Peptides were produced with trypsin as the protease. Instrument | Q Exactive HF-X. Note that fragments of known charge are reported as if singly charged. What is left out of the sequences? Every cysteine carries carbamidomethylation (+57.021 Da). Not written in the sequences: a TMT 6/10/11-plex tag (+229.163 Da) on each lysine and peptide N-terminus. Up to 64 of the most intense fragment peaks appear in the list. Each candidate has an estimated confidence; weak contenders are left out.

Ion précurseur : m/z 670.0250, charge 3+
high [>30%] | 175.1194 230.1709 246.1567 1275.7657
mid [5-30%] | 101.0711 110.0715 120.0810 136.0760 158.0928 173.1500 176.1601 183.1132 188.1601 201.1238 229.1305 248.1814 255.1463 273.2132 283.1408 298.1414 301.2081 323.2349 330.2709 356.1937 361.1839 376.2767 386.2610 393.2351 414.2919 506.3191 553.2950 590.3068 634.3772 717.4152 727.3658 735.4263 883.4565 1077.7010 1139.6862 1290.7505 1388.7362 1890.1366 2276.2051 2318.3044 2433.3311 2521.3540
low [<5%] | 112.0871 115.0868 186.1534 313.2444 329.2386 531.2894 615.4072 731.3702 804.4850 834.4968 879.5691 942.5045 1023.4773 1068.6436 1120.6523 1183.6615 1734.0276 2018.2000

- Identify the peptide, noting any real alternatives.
  YLQTVQYGVHGNFPR
Confidence in the match: 99%

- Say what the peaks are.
  101.0711 is Imm-Q; 110.0715 is Imm-H; 112.0871 is Imm-R-NH3; 120.0810 is Imm-F; 136.0760 is Imm-Y; 158.0928 is y1-NH3; 175.1194 is y1; 230.1709 is tag ion; 255.1463 is y2-NH3; 393.2351 is b1; 506.3191 is b2; 590.3068 is y5; 634.3772 is b3; 717.4152 is b4-H2O; 727.3658 is y6; 735.4263 is b4; 834.4968 is b5; 883.4565 is y8